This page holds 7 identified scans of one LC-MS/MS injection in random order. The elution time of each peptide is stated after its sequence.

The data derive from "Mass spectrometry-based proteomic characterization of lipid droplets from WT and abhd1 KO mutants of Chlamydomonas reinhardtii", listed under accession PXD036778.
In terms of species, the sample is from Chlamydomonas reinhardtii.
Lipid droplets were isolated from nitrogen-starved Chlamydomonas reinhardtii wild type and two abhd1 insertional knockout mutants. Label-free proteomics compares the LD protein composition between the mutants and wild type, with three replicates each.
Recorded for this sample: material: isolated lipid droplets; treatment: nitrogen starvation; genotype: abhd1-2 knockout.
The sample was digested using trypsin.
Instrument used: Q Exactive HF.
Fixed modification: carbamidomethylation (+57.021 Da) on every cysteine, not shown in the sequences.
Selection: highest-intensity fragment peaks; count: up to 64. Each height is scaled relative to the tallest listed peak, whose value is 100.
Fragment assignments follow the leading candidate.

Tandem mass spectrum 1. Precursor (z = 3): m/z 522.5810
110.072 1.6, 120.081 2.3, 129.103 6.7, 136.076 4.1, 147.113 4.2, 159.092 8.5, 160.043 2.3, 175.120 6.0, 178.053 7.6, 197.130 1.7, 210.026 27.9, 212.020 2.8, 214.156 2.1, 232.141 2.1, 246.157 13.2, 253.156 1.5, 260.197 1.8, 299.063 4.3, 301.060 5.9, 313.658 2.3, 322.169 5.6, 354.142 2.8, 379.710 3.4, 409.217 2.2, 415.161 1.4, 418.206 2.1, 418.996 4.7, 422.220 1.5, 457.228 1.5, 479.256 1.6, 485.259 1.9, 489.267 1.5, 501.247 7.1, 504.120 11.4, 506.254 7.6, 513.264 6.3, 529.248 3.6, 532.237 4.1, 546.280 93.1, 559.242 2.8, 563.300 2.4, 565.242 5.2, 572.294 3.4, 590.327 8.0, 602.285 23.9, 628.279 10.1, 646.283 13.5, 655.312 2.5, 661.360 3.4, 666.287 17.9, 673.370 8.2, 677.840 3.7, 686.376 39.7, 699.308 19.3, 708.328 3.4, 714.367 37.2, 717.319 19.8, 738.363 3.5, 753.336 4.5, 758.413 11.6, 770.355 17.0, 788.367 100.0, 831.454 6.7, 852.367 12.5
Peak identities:
y1: 175.12
y2: 246.16
y4: 418.21
y5: 565.24
y6: 666.29
y7: 852.37
b5: 546.28
b6²⁺: 322.17
b7: 714.37
b9²⁺: 501.25
y7-CH4SO: 788.37
y10-NH3²⁺: 559.24
b5-NH3: 529.25
b6-NH3²⁺: 313.66
a7: 686.38
immonium F: 120.08
immonium W: 159.09
Best hit: FRGANPAWTM[Oxidation]GDAR (secure)
Retention time: 40.3 min

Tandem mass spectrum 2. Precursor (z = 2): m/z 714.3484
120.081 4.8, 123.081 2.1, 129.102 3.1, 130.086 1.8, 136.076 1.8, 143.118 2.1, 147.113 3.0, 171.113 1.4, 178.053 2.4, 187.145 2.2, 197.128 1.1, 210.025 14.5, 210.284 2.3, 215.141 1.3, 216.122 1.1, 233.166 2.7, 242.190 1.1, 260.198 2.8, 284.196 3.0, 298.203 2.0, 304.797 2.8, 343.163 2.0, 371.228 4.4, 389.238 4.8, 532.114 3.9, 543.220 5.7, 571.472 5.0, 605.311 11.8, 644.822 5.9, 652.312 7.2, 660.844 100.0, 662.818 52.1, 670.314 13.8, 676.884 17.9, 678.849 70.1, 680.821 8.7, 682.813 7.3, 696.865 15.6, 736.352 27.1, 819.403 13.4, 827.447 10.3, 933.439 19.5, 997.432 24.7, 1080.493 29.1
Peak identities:
y1: 147.11
y2: 260.20
y3: 389.24
y5: 605.31
y6: 736.35
y8: 997.43
b2: 171.11
b3: 284.20
y1-H2O: 129.10
y1-NH3: 130.09
y3-H2O: 371.23
y8-CH4SO: 933.44
a2: 143.12
immonium F: 120.08
Best hit: LGIFNM[Oxidation]MSEELK (probable)
Retention time: 116.5 min

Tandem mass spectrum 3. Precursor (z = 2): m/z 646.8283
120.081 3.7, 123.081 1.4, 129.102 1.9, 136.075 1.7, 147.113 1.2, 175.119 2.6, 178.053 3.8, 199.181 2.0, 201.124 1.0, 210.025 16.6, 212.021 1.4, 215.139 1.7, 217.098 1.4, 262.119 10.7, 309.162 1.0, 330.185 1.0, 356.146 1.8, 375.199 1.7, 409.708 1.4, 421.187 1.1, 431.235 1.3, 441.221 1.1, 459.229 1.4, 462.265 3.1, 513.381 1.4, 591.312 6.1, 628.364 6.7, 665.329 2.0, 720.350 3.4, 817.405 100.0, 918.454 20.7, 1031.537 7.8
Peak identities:
y1: 175.12
y4: 462.27
y5: 591.31
y6: 720.35
y7: 817.41
y8: 918.45
y9: 1031.54
b2: 262.12
b3: 375.20
int. LS: 201.12
int. LT: 215.14
int. PEE: 356.15
immonium F: 120.08
Best hit: FNLTPEELSSR (secure)
Retention time: 83.1 min

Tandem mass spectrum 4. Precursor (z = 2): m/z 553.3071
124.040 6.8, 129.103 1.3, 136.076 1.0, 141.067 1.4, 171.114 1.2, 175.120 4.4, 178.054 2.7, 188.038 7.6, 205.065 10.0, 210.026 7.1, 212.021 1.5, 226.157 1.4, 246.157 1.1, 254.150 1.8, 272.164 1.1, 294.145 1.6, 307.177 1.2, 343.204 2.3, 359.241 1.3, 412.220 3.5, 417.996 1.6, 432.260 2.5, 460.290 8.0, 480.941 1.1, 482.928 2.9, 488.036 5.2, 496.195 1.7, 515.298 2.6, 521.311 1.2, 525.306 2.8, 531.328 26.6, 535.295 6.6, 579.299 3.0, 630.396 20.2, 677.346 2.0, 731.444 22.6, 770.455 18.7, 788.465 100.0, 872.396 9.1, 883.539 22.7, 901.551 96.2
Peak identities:
y1: 175.12
y2: 246.16
y3: 359.24
y4: 460.29
y5: 531.33
y6: 630.40
y7: 731.44
y8: 788.47
y9: 901.55
b2: 205.07
y8-H2O: 770.46
y9-H2O: 883.54
b2-CH4SO: 141.07
b3-CH4SO: 254.15
b5-CH4SO: 412.22
parent-CH4SO²⁺: 521.31
int. LG: 171.11
int. LGT: 272.16
Best hit: GM[Oxidation]LGTVATIAR (secure)
Retention time: 52.8 min

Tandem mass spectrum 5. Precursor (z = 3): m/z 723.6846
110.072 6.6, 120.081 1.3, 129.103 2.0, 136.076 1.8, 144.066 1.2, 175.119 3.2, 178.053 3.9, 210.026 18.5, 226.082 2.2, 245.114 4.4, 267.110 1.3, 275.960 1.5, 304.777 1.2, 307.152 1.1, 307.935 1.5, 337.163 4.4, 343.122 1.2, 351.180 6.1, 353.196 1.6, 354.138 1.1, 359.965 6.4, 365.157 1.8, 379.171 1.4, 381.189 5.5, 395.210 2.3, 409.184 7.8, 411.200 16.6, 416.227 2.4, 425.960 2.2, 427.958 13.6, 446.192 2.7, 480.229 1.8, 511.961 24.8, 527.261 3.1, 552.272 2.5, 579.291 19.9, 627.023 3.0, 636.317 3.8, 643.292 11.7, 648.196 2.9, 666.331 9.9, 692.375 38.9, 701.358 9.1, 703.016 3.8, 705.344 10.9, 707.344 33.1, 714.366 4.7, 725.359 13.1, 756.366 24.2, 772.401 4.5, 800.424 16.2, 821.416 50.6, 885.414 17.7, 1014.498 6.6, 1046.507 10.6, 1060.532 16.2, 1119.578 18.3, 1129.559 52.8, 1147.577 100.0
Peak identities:
y1: 175.12
y3: 409.18
y4: 480.23
y5: 643.29
y6: 756.37
y7: 885.41
b1: 144.07
b4: 446.19
b6: 701.36
b6²⁺: 351.18
b7: 800.42
b9: 1060.53
b10: 1147.58
b12²⁺: 707.34
y4-CH4SO: 416.23
y5-CH4SO: 579.29
y6-CH4SO: 692.38
y7-CH4SO: 821.42
b10-H2O: 1129.56
a10: 1119.58
int. HE: 267.11
int. SHE: 354.14
immonium H: 110.07
immonium Y: 136.08
Best hit: [Acetyl]-TSNTVRVPYSHELYAM[Oxidation]SR (secure)
Retention time: 71.8 min

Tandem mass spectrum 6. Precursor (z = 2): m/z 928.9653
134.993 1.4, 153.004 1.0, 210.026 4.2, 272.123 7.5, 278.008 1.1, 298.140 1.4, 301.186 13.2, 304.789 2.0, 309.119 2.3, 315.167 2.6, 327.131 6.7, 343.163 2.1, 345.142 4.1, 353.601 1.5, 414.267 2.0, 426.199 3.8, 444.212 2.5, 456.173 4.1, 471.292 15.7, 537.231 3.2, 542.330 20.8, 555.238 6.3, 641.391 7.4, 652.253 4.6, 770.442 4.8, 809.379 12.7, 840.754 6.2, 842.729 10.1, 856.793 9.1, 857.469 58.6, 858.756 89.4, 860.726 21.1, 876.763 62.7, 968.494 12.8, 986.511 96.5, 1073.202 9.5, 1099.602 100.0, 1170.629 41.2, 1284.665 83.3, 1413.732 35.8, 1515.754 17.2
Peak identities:
y3: 301.19
y4: 414.27
y5: 471.29
y6: 542.33
y7: 641.39
y8: 770.44
y9: 857.47
y10: 986.51
y11: 1099.60
y12: 1170.63
y13: 1284.67
y14: 1413.73
b3: 272.12
b4: 343.16
b5: 444.21
y10-H2O: 968.49
b5-H2O: 426.20
b6-H2O: 555.24
a4: 315.17
int. TEN-H2O: 327.13
int. TEN: 345.14
Best hit: VGDATENALESEVAGLGPK (secure)
Retention time: 110.4 min

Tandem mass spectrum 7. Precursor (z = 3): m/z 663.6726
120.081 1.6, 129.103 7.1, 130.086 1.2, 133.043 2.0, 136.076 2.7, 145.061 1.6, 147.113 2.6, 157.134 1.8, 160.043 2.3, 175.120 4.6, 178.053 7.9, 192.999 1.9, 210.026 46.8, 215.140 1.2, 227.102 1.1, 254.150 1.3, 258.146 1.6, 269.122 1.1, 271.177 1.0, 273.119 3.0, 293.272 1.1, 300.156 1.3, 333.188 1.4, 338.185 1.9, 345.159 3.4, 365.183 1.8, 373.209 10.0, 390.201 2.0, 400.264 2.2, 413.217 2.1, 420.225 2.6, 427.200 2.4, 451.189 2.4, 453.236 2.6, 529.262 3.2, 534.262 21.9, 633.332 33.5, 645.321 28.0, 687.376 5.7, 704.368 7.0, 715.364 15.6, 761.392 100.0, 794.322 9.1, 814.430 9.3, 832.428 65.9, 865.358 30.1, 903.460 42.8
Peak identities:
y1: 175.12
y3: 333.19
y4: 420.23
y5: 534.26
y6: 633.33
y7: 704.37
y8: 761.39
y9: 832.43
y10: 903.46
b5²⁺: 258.15
b7: 715.36
b8: 814.43
int. SG: 145.06
int. SGQ: 273.12
int. VEA: 300.16
Best hit: AKESVEAVSGQAAGAVNSSAR (secure)
Retention time: 42.8 min